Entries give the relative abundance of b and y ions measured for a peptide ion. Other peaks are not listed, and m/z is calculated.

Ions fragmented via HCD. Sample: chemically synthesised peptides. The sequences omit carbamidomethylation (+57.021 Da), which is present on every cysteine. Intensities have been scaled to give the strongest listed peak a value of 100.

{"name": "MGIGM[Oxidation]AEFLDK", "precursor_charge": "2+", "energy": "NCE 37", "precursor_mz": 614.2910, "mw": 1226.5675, "peak_mz": [147.11, 189.07, 262.14, 302.15, 359.17, 375.22, 435.21, 506.21, 520.26, 522.29, 651.33, 722.37, 869.41, 926.43, 1039.51, 1096.53], "rel_int": [45, 100, 78, 18, 5, 53, 5, 3, 1, 81, 29, 68, 13, 78, 5, 14], "ion": ["y1", "b2", "y2", "b3", "b4", "y3", "y7 2+", "b5", "y9 2+", "y4", "y5", "y6", "y7", "y8", "y9", "y10"]}

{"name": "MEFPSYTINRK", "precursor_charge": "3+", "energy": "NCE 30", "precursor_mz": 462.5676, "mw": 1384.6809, "peak_mz": [147.11, 261.09, 316.20, 397.73, 408.16, 417.26, 441.25, 489.77, 530.34, 563.31, 627.83, 631.39, 794.45, 881.48, 978.54], "rel_int": [3, 28, 3, 5, 5, 11, 10, 100, 15, 35, 4, 27, 19, 32, 22], "ion": ["y1", "b2", "y5 2+", "y6 2+", "b3", "y3", "y7 2+", "y8 2+", "y4", "y9 2+", "y10 2+", "y5", "y6", "y7", "y8"]}

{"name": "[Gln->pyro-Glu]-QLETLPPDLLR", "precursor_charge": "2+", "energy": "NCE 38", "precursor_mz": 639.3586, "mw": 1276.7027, "peak_mz": [175.12, 225.12, 288.20, 307.19, 354.17, 355.71, 401.29, 455.21, 516.31, 613.37, 710.42, 823.50, 924.55], "rel_int": [11, 16, 3, 4, 13, 12, 20, 14, 7, 19, 100, 5, 3], "ion": ["y1", "b2", "y2", "y5 2+", "b3", "y6 2+", "y3", "b4", "y4", "y5", "y6", "y7", "y8"]}

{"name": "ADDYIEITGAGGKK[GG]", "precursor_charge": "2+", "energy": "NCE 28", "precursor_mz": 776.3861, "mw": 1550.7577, "peak_mz": [187.07, 261.16, 302.10, 389.25, 446.27, 465.16, 503.29, 574.33, 578.25, 625.84, 631.35, 646.31, 683.35, 707.29, 732.40, 820.37, 845.48, 921.42, 974.53, 978.44, 1049.48, 1087.61, 1250.67, 1365.70], "rel_int": [4, 10, 37, 8, 9, 42, 30, 14, 22, 3, 63, 1, 2, 29, 100, 10, 48, 5, 87, 2, 2, 31, 3, 2], "ion": ["b2", "y1", "b3", "y2", "y3", "b4", "y4", "y5", "b5", "y11 2+", "y6", "b13 2+", "y12 2+", "b6", "y7", "b7", "y8", "b8", "y9", "b9", "b10", "y10", "y11", "y12"]}

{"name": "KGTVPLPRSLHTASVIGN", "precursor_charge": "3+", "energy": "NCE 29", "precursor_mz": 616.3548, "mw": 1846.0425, "peak_mz": [133.06, 190.08, 303.17, 386.24, 593.86, 644.38, 679.90, 723.41, 731.41, 772.95, 829.49, 858.00, 859.98], "rel_int": [59, 53, 25, 12, 12, 9, 22, 62, 9, 100, 47, 25, 9], "ion": ["y1", "y2", "y3", "b4", "b11 2+", "b12 2+", "b13 2+", "b14 2+", "y14 2+", "b15 2+", "b16 2+", "b17 2+", "y17 2+"]}

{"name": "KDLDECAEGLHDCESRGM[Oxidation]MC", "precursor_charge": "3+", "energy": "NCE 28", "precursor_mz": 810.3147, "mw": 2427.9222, "peak_mz": [179.05, 244.13, 310.09, 357.21, 472.24, 601.28, 634.78, 649.72, 670.25, 692.30, 734.78, 757.28, 799.30, 832.35, 834.82, 836.83, 886.32, 914.83, 961.39, 979.35, 1018.41, 1036.87, 1046.35, 1060.43, 1093.41, 1125.95, 1131.50, 1150.92, 1161.38, 1298.44], "rel_int": [100, 21, 13, 11, 30, 7, 16, 36, 7, 30, 13, 16, 10, 8, 16, 8, 7, 16, 11, 26, 18, 33, 25, 13, 26, 8, 26, 61, 38, 13], "ion": ["y1", "b2", "y2", "b3", "b4", "b5", "b11 2+", "y10 2+", "y5", "b12 2+", "y12 2+", "y6", "y13 2+", "b7", "y14 2+", "b14 2+", "y7", "y15 2+", "b8", "y16 2+", "b9", "y17 2+", "y8", "b18 2+", "y18 2+", "b19 2+", "b10", "y19 2+", "y9", "y10"]}

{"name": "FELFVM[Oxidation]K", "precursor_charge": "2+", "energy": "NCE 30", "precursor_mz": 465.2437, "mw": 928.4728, "peak_mz": [147.11, 277.12, 294.15, 390.20, 393.22, 540.29, 653.37, 782.41], "rel_int": [22, 91, 56, 14, 44, 48, 100, 29], "ion": ["y1", "b2", "y2", "b3", "y3", "y4", "y5", "y6"]}

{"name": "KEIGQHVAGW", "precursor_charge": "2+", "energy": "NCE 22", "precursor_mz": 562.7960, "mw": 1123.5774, "peak_mz": [205.10, 258.14, 262.12, 333.16, 347.19, 371.23, 396.72, 428.25, 432.24, 460.75, 556.31, 569.28, 693.37, 697.34, 754.36, 792.44, 863.47, 867.45, 920.49, 996.49], "rel_int": [34, 8, 53, 44, 11, 20, 30, 3, 100, 80, 21, 30, 21, 2, 19, 49, 27, 25, 9, 24], "ion": ["y1", "b2", "y2", "y3", "b6 2+", "b3", "b7 2+", "b4", "b8 2+", "b9 2+", "b5", "y5", "b6", "y6", "y7", "b7", "b8", "y8", "b9", "y9"]}

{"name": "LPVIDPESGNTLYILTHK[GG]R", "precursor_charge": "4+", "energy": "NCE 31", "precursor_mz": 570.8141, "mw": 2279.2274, "peak_mz": [175.12, 211.14, 277.66, 310.21, 328.19, 384.73, 386.56, 417.26, 423.30, 441.27, 522.80, 538.32, 554.32, 579.34, 581.64, 629.87, 635.38, 655.36, 686.89, 715.40, 758.92, 764.42, 768.45, 823.44, 851.45, 871.96, 881.53, 908.47, 929.48, 1022.52, 1044.59, 1123.56, 1157.68], "rel_int": [7, 14, 2, 28, 10, 10, 1, 6, 13, 20, 70, 100, 21, 46, 8, 39, 30, 42, 25, 37, 94, 33, 46, 4, 4, 4, 25, 6, 2, 4, 23, 2, 4], "ion": ["y1", "b2", "y3 2+", "b3", "y4 2+", "y5 2+", "y8 3+", "y2", "b4", "y6 2+", "y7 2+", "b5", "y3", "y8 2+", "y14 3+", "y9 2+", "b6", "y4", "y10 2+", "y11 2+", "y12 2+", "b7", "y5", "y13 2+", "b8", "y14 2+", "y6", "b9", "y15 2+", "b10", "y7", "b11", "y8"]}